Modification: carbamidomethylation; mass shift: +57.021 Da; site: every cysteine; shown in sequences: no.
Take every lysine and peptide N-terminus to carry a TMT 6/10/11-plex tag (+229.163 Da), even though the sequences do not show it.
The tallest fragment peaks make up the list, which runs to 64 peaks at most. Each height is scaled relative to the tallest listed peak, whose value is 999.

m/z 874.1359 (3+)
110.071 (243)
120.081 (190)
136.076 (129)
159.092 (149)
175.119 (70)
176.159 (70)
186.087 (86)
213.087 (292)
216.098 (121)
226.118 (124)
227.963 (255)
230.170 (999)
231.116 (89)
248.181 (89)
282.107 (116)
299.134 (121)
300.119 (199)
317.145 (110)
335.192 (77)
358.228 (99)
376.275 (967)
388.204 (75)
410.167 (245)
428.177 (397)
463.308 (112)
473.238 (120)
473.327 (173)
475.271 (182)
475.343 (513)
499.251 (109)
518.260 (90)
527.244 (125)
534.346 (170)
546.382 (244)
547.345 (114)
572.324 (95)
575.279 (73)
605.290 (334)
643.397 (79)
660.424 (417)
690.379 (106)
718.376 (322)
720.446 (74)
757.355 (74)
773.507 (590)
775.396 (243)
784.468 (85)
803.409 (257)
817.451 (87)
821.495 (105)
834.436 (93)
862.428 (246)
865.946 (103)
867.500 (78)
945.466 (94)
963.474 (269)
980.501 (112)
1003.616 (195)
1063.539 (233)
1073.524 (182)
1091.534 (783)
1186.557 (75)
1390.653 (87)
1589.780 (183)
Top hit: GACSLGSTQPDSQVMVINAVK
Conf.: 0.99
Also possible: none found
Mods: only the fixed ones | Formula: C105[13C]8H192N28[15N]2O36S2 | Monoisotopic mass: 2619.3766 Da | Precursor error: +3.5 ppm | Bonds covered: 15 of 20 | Precursor neutral mass: 2619.386 Da
Fragment annotation:
mz,ion
186.087,int NA
213.087,int PD
216.098,int SQ
226.118,int QP
230.170,whole tag
231.116,int VM
282.107,int PDS-H2O
299.134,int STQ-H2O
300.119,int PDS
317.145,int STQ
358.228,b2
376.275,y1
428.177,int QPDS
475.343,y2
518.260,b3
527.244,int PDSQV
546.382,y3
605.290,b4
643.397,y4-NH3
660.424,y4
690.379,a5
718.376,b5
773.507,y5
775.396,b6
834.436,a7
862.428,b7
945.466,b8-H2O
963.474,b8
1003.616,y7
1063.539,a9
1073.524,b9-H2O
1091.534,b9
1390.653,b12

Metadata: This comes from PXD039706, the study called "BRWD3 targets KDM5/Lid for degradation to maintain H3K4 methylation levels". Sample source (organism): Drosophila melanogaster. Sample conditions: material: embryos; time: 18-24 h after egg laying; extract: anti-HA immunoprecipitation; mixed conditions: BRWD3-HA IP and Oregon-R control IP, 3 replicates each. The protease used was trypsin. Acquired on Orbitrap Fusion with HCD.